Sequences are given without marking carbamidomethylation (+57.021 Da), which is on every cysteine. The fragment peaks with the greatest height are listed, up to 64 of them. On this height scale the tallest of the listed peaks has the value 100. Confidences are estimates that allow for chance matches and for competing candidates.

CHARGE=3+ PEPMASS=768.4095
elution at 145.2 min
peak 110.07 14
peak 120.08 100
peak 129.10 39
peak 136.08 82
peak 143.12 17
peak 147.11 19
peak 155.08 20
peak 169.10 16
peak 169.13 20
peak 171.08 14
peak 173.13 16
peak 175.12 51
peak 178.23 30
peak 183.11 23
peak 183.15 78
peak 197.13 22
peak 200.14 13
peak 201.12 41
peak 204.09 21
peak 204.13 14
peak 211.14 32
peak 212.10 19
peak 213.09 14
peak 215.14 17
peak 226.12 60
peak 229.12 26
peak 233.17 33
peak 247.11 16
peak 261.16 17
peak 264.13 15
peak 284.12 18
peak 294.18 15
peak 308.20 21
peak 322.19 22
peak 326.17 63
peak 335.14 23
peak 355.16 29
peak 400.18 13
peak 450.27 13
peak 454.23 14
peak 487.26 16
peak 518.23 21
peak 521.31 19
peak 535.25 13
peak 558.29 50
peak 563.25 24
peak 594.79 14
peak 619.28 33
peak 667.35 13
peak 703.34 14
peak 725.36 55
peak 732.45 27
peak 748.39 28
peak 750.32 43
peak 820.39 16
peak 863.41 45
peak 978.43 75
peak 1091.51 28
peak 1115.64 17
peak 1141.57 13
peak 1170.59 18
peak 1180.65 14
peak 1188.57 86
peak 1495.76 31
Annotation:
y4 619.28
y5 750.32
y6 863.41
y7 978.43
y8 1091.51
y9 1188.57
y9^2+ 594.79
y12 1495.76
y12^2+ 748.39
b2 229.12
b4 400.18
b5 563.25
b10 1115.64
a2 201.12
a5 535.25
int PPI 308.20
int PLD 326.17
int GNY 335.14
imm(F) 120.08
imm(Y) 136.08
Best hit: LDGNYLK[Label:2H(4)]PPIPLDLMMCFR[Label:13C(6)], secure
Elemental formula: C98[13C]6H161[2H]4N25O27S3; Calculated mass: 2302.1921 Da; Mass error: +6.3 ppm; Intensity explained: 44%; Backbone bonds with an ion: 10 of 18; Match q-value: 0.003; Protein: Prolargin (PRELP, P51888); Position in protein: 357-375; Organism: Homo sapiens; Residues whose order the peaks leave open: L1-D2, G3-N4, L6-K7, P8-I10, M16-R19

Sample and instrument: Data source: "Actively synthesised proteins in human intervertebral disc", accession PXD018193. The sample was prepared from Homo sapiens. Experimental condition: material: annulus fibrosus; clinical group: adolescent idiopathic scoliosis (young, non-degenerated); treatment: ex vivo explant culture with heavy arginine and lysine in hypoxia (1% oxygen); time: 7 days; medium: arginine- and lysine-free alpha-MEM with 10% dialysed FBS, Arg6 and Lys4. The digestion used trypsin. Recorded with HCD fragmentation (instrument: Orbitrap Fusion Lumos).